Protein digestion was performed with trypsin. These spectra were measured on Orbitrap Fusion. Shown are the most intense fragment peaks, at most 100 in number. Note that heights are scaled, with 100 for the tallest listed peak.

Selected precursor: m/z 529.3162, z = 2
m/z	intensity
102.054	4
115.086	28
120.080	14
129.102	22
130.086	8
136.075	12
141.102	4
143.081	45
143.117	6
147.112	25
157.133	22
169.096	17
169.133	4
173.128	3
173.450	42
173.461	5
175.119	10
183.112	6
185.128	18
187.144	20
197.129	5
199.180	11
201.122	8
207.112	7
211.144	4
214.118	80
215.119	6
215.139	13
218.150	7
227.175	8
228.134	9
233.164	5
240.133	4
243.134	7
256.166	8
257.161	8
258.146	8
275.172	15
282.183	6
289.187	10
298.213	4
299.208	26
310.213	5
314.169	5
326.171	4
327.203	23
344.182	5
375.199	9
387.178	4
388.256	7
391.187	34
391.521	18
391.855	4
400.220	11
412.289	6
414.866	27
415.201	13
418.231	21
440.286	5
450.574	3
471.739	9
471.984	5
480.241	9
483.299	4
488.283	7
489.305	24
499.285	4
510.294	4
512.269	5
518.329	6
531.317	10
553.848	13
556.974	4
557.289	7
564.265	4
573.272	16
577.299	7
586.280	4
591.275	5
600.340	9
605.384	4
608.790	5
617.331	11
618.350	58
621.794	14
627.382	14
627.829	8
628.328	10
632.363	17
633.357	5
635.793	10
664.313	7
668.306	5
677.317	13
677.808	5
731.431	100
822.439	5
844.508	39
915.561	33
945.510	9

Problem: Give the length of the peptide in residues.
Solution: The peptide is 10 residues long.

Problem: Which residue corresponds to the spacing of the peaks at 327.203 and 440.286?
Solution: For a gap of 113.083, the match is leucine or isoleucine (L/I), with residue mass 113.084.

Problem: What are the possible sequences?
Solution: {"AAALLETIQK": "very high, 99%"}

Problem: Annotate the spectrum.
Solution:
* 147.112 = y1
* 275.172 = y2
* 388.256 = y3
* 489.305 = y4
* 618.350 = y5
* 731.431 = y6
* 844.508 = y7
* 915.561 = y8
* 143.081 = b2
* 214.118 = b3
* 327.203 = b4
* 440.286 = b5
* 129.102 = y1-H2O
* 130.086 = y1-NH3
* 257.161 = y2-H2O
* 258.146 = y2-NH3
* 600.340 = y5-H2O
* 115.086 = a2
* 299.208 = a4
* 412.289 = a5
* 256.166 = internal-AAL
* 298.213 = internal-ALL
* 326.171 = internal-LET-H2O
* 344.182 = internal-LET
* 102.054 = imm E

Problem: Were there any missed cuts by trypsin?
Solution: Missed cleavages: none.

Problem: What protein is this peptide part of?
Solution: D-amino-acid transaminase (dat, C0D5Y2, [Clostridium] asparagiforme), residues 259 to 268.